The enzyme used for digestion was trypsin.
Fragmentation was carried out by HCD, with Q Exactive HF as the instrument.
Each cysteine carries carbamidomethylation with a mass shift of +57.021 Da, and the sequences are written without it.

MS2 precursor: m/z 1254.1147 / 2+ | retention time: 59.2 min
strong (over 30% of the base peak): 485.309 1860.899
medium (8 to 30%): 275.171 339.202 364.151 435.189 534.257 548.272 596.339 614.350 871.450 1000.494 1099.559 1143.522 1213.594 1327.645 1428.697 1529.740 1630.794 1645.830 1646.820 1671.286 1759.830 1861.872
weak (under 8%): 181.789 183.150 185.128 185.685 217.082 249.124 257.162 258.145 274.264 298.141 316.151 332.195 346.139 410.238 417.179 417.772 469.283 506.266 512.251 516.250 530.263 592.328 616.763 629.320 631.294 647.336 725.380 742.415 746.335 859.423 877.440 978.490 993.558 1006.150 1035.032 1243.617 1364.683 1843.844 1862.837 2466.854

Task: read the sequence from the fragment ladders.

Taking the precursor at m/z 1254.1147 with its charge of 2+, we get a neutral mass of 2506.215 Da.

Here is the y series, read from the C-terminus and starting from water plus a proton (19.018):
y2 275.171: +256.153 = perhaps K + Q (order unknown)
y4 485.309: +210.138 = perhaps L/I + P (order unknown)
y5 614.350: +129.041 = E
y6 742.415: +128.065 = Q
y7 871.450: +129.035 = E
y8 1000.494: +129.044 = E
y9 1099.559: +99.065 = V
y10 1213.594: +114.035 = N
y11 1327.645: +114.051 = N
y12 1428.697: +101.052 = T
y13 1529.740: +101.043 = T
y14 1630.794: +101.054 = T
y15 1759.830: +129.036 = E
From the end of the y ladder to the whole peptide (MH+): 747.39 = an unassigned stretch

b series, read from the N-terminus, starting from a proton (1.007):
b2 185.128: +184.121 = perhaps A + L/I (order unknown)
b3 332.195: +147.067 = F
b5 548.272: +216.077 = perhaps D + T, or E + S (order unknown)
b6 647.336: +99.064 = V
b8 877.440: +230.104 = perhaps E + T, or M + V (order unknown)
b9 978.490: +101.050 = T

Across the two ladders, b 647.336 to the complement of y 1759.830: 101.06 = T

Partial sequence: {184.121}F{216.077}VTETTTNNVEEQE{210.138}{256.153}.

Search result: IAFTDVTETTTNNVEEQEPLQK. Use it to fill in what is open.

184.121: IA, 184.121 by calculation
216.077: TD, 216.075 by calculation
210.138: PL, 210.137 by calculation
256.153: QK, 256.154 by calculation
Whole peptide: calculated 2506.207 Da, measured 2506.215.

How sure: secure
Peak assignments:
ion	m/z
b2	185.13
int. TD	217.08
int. FT	249.12
y2-18	257.16
y2-17	258.15
y2	275.17
int. TDV-18	298.14
int. TDV	316.15
b3	332.20
int. PLQ	339.20
int. FTD-18	346.14
int. FTD	364.15
int. AFTD	435.19
y4	485.31
b5-18	530.26
b5	548.27
y5-18	596.34
y5	614.35
b6-18	629.32
b6	647.34
y6-17	725.38
y6	742.42
b8-18	859.42
y7	871.45
b8	877.44
b9	978.49
y8	1000.49
y9	1099.56
y10	1213.59
y11	1327.65
y12	1428.70
y13	1529.74
y14	1630.79
y15	1759.83
y16-17	1843.84
y16	1860.90